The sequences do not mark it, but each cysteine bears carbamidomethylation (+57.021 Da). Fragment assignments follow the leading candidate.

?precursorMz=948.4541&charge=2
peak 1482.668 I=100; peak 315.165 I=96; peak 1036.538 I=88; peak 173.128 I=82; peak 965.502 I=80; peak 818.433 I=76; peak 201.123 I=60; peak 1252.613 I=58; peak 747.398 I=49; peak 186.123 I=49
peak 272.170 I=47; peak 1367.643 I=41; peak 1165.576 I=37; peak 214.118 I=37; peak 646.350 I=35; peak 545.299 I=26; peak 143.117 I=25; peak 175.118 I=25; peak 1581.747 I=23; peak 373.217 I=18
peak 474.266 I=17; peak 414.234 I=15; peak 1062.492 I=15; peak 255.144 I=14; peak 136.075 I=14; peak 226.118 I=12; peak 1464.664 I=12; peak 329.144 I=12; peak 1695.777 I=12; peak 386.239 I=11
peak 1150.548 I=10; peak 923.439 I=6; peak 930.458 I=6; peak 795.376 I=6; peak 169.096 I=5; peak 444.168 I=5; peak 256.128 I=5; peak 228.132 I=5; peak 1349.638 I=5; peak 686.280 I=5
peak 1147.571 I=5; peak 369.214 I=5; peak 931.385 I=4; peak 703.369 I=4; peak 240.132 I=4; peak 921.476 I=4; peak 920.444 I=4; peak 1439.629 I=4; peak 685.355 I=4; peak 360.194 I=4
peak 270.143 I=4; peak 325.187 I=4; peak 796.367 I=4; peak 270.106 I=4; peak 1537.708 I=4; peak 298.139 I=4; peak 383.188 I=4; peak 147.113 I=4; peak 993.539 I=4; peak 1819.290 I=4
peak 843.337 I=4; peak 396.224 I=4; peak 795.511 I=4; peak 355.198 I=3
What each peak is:
ion	m/z
y1 +R	175.118
y2 +P	272.170
y3 +T	373.217
y4 +T	474.266
y5 +A	545.299
y6 +T	646.350
y7 +T	747.398
y8 +A	818.433
y9 +F	965.502
y10 +A	1036.538
y11 +E	1165.576
y12 +S	1252.613
y13 +D	1367.643
y14 +D	1482.668
y15 +V	1581.747
y16 +N	1695.777
b2 +SI	201.123
b3 +N	315.165
b4 +V	414.234
y2-NH3	255.144
y11-H2O	1147.571
y13-H2O	1349.638
y14-H2O	1464.664
b3-NH3	298.139
b4-H2O	396.224
b8-NH3	843.337
a2	173.128
a4	386.239
int(NV-CO)	186.123
int(NV)	214.118
int(IN)	228.132
int(NVD)	329.144
int(NVDD)	444.168
Best candidate: SINVDDSEAFATTATTPR (99%)
Mods: none; Molecular formula: C79H126N22O32; Calculated mass: 1894.8908 Da; Protein: Uncharacterized protein (PHATRDRAFT_45427, B7FXN1); Location: 160-177; Order taken from the database: S1-I2

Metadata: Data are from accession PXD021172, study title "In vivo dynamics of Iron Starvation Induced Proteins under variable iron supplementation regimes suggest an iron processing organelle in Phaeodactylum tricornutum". Species sampled: Phaeodactylum tricornutum. Sample conditions: material: cells. The protein sample was treated with trypsin for digestion. Which instrument? Q Exactive Plus.